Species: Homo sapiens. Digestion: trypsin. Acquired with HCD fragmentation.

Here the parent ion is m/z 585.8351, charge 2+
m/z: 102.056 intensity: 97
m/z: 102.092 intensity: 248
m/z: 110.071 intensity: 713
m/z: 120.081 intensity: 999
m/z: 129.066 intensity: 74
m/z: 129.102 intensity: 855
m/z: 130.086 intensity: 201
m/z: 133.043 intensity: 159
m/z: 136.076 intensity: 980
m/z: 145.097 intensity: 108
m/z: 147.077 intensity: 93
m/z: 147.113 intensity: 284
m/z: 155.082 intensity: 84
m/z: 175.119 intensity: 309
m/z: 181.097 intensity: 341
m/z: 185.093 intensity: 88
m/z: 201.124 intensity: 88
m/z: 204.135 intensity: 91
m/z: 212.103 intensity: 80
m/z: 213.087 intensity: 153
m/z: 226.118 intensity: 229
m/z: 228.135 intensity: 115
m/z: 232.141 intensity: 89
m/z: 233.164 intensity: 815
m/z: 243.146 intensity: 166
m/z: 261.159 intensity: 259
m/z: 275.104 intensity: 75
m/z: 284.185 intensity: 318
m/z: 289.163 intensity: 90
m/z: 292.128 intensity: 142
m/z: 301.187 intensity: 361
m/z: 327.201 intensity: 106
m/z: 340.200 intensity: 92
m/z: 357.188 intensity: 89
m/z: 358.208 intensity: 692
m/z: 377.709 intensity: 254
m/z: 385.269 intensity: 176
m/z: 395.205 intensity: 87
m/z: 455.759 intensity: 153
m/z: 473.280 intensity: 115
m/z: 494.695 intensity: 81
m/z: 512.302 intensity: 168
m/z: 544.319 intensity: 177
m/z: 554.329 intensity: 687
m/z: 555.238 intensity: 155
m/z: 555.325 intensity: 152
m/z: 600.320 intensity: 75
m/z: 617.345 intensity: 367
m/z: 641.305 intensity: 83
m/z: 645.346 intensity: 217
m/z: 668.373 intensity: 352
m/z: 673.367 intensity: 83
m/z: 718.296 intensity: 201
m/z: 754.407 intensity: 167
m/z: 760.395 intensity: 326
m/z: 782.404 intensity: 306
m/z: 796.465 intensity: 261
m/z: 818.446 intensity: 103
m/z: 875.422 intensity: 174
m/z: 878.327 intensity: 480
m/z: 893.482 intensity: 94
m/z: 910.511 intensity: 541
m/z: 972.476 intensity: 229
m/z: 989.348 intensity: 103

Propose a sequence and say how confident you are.
FLNKNPVGPGK
Reliability: confident, 99%

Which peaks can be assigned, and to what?
147.113 = y_1, 204.135 = y_2, 301.187 = y_3, 358.208 = y_4, 554.329 = y_6, 668.373 = y_7, 796.465 = y_8, 910.511 = y_9, 455.759 = y_9++, 512.302 = y_10++, 261.159 = b_2, 617.345 = b_5, 129.102 = y_1-H2O, 130.086 = y_1-NH3, 340.200 = y_4-H2O, 893.482 = y_9-NH3, 243.146 = b_2-H2O, 357.188 = b_3-H2O, 233.164 = a_2, 155.082 = int. GP, 212.103 = int. NP, 228.135 = int. LN, 120.081 = F immonium
Apparently also in the isolation window: VRQNFHPDSEAAINR (3+), giving 175.119 = y_1, 289.163 = y_2, 473.280 = y_4, 544.319 = y_5, 645.346 = b_5, 673.367 = y_6, 760.395 = y_7, 782.404 = b_6, 875.422 = y_8, 972.476 = y_9